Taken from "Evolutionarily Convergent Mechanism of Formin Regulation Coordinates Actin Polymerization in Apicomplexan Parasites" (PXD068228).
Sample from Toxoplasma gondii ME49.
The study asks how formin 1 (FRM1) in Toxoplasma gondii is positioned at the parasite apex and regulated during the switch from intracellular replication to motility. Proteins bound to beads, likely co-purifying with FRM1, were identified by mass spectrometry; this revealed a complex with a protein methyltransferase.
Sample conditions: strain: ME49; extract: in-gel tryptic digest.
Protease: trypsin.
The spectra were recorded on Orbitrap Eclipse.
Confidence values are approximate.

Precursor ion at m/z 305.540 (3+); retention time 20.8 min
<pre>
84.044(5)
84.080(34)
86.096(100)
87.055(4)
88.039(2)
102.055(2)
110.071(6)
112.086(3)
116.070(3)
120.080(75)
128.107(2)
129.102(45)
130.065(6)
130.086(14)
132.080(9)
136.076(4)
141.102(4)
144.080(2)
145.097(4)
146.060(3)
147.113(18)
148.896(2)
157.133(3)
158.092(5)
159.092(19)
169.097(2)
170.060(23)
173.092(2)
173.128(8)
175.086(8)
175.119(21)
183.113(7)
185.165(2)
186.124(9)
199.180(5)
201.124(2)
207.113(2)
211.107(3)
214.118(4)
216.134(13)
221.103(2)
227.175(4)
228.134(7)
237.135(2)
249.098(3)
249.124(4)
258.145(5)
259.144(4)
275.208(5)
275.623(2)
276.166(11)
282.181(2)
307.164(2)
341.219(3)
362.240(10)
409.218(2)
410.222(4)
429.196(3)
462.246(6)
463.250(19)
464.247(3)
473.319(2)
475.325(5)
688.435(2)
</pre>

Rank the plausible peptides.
{"ILNVISKK": "99%"}

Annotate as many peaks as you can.
147.113 y_1 | 275.208 y_2 | 362.240 y_3 | 475.325 y_4 | 688.435 y_6 | 227.175 b_2 | 341.219 b_3 | 129.102 y_1-H2O | 130.086 y_1-NH3 | 199.180 a_2 | 84.080 imm(K-NH3) | 86.096 imm(L/I) | 87.055 imm(N)

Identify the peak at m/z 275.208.
m/z 275.208 = y_2; the last 2 residues (KK), charge 1+.

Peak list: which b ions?
b2 and b3.

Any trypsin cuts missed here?
1; cleavage was missed after K7.